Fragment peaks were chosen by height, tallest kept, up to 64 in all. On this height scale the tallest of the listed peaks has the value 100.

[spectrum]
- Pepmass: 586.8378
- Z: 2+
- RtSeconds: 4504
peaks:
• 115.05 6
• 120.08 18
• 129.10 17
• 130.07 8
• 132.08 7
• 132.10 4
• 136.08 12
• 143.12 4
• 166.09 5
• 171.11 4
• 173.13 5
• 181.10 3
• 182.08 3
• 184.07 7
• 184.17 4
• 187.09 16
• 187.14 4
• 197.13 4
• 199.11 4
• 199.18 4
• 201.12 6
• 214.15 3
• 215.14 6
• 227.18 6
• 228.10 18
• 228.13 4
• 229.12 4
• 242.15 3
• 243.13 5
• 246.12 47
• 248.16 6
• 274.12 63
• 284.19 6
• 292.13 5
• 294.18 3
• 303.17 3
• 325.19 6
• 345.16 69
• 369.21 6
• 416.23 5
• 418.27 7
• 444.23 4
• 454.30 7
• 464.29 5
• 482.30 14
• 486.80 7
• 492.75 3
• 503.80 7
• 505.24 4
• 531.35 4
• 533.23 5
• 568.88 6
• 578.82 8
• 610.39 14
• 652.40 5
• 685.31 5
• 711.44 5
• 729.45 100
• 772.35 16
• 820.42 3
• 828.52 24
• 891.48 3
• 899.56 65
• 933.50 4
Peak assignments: 248.16: y2 +KT, 418.27: y4 +GL, 531.35: y5 +L, 729.45: y7 +PT, 828.52: y8 +V, 899.56: y9 +A, 274.12: b2 +SW, 345.16: b3 +A, 444.23: b4 +V, 711.44: y7-H2O, 246.12: a2, 416.23: a4, 143.12: int. AV-CO, 171.11: int. AV, 181.10: int. PT-H2O, 187.14: int. TL-CO, 197.13: int. VP, 199.11: int. PT, 215.14: int. TL, 369.21: int. AVPT, 482.30: int. PTLGL, 610.39: int. PTLGLK
Best hit: SWAVPTLGLKT
Confidence: near certain, 99%
Also possible: none close
Modifications: none; Monoisotopic mass: 1171.6601 Da; Matched intensity: 62%; Backbone bonds with an ion: 6 of 10; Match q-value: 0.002; From protein: Cytochrome c oxidase subunit 2 (MT-CO2, P00403); Species: Homo sapiens; Neutral mass: 1171.661 Da; Order taken from the database: S1-W2, P5-T6, G8-L9, K10-T11

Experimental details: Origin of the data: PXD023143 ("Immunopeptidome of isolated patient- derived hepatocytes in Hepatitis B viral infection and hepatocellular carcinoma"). Organism(s): Homo sapiens. Conditions of this sample: extract: HLA-I bound peptides (immunoprecipitation). The spectra come from peptides that were not subjected to protease digestion. Fragmentation was carried out by HCD, with Orbitrap Fusion Lumos as the instrument.